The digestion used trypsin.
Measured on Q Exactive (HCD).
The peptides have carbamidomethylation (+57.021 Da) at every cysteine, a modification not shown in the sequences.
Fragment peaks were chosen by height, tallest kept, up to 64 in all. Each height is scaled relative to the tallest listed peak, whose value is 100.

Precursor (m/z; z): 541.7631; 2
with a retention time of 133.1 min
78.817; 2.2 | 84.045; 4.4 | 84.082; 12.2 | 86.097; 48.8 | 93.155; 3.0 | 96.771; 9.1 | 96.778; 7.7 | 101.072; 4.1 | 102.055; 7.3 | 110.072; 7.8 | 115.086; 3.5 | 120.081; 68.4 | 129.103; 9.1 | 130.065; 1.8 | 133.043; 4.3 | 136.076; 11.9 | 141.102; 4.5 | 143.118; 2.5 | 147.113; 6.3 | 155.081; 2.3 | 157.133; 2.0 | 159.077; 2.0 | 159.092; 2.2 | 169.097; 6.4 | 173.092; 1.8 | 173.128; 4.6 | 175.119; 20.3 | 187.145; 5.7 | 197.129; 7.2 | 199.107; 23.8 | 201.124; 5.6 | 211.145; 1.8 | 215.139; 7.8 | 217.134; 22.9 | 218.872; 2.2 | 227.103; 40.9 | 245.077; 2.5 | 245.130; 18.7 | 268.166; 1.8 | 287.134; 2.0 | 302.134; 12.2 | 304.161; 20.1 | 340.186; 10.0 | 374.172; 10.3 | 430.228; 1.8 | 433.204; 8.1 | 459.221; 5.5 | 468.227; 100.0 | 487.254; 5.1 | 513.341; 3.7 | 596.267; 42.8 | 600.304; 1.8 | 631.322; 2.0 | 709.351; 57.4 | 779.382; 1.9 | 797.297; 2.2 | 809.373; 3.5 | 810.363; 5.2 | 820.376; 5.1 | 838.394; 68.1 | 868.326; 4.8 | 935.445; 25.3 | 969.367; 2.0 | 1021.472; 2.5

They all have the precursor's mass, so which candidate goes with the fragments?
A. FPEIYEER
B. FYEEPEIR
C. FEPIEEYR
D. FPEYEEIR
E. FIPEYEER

FPEIYEER, listed as A. Matches among the b and y ions: 11 for A, 3 for B, 7 for C, 7 for D and 7 for E.

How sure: confident, 99%
Peak labels: 84.045 -> immonium E-H2O, 86.097 -> immonium L/I, 102.055 -> immonium E, 120.081 -> immonium F, 136.076 -> immonium Y, 175.119 -> y1, 199.107 -> internal-PE-CO, 217.134 -> a2, 227.103 -> internal-PE, 245.130 -> b2, 287.134 -> y2-NH3, 304.161 -> y2, 340.186 -> internal-PEI, 374.172 -> b3, 433.204 -> y3, 459.221 -> y7-H2O++, 468.227 -> y7++, 487.254 -> b4, 596.267 -> y4, 709.351 -> y5, 820.376 -> y6-H2O, 838.394 -> y6, 935.445 -> y7